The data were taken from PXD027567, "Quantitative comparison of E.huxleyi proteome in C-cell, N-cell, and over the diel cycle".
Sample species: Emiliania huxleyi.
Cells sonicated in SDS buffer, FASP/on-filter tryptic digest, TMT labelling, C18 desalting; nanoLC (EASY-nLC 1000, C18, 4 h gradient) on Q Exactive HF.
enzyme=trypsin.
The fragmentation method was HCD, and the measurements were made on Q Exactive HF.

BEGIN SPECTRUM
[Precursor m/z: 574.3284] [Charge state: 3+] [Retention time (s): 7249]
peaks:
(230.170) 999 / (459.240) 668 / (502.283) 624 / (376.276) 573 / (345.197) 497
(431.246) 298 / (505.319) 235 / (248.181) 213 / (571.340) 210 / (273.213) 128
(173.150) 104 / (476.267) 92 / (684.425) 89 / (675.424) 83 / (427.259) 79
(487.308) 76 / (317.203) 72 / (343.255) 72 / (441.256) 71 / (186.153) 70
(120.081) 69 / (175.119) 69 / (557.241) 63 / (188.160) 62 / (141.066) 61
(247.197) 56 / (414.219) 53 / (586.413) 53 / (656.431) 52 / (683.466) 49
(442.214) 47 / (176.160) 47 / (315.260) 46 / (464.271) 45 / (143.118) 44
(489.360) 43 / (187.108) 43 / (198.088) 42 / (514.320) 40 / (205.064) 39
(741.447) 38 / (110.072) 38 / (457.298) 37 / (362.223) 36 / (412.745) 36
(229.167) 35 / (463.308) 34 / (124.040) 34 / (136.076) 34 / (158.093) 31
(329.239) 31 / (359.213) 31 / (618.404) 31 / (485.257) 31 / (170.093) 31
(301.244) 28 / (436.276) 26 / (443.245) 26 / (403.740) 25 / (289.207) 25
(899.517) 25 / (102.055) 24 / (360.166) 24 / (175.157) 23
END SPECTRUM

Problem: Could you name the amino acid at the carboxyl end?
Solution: Residue: lysine (K).

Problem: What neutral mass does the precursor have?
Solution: Neutral mass: 1719.963 Da; formula: (m/z − 1.00728) × 3.

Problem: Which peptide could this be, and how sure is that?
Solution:
* [+229.1629]-LNGGLGTGM[+15.9949]GLEK[+229.1629], probability 0.99

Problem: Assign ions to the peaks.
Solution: [(376.276, "y1"), (505.319, "y2"), (618.404, "y3"), (675.424, "y4"), (343.255, "b1"), (457.298, "b2"), (514.320, "b3"), (571.340, "b4"), (684.425, "b5"), (741.447, "b6"), (899.517, "b8"), (487.308, "y2-H2O"), (315.260, "a1"), (656.431, "a5"), (102.055, "immonium E"), (230.170, "cleaved tag")]

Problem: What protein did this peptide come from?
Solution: UTP--glucose-1-phosphate uridylyltransferase (EMIHUDRAFT_426881, R1F553), residues 245 to 257; number of other genes with the same peptide: 1.